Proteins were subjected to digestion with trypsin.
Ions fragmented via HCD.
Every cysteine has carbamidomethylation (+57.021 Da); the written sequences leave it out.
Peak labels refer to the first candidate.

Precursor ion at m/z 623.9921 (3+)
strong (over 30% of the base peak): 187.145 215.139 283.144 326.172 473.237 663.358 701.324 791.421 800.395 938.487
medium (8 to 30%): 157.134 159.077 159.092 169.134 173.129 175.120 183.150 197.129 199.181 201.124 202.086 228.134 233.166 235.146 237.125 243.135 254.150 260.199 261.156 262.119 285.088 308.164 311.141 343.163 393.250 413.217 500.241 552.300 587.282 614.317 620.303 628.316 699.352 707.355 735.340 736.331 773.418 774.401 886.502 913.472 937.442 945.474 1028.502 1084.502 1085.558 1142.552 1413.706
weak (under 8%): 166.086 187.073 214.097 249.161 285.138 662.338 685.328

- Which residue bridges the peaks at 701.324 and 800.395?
  Gap 99.071: valine (V), residue mass 99.068.

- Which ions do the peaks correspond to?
  413.217 [y3], 500.241 [y4], 587.282 [y5], 701.324 [y6], 800.395 [y7], 913.472 [y8], 1028.502 [y9], 1142.552 [y10], 628.316 [y11^2+], 1413.706 [y13], 707.355 [y13^2+], 243.135 [b2], 285.138 [y5-18^2+], 326.172 [b3-18], 215.139 [a2], 343.163 [int LND]

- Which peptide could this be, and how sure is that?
  ELTIGTLNDLVNSSHEK 99%

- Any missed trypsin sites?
  None present.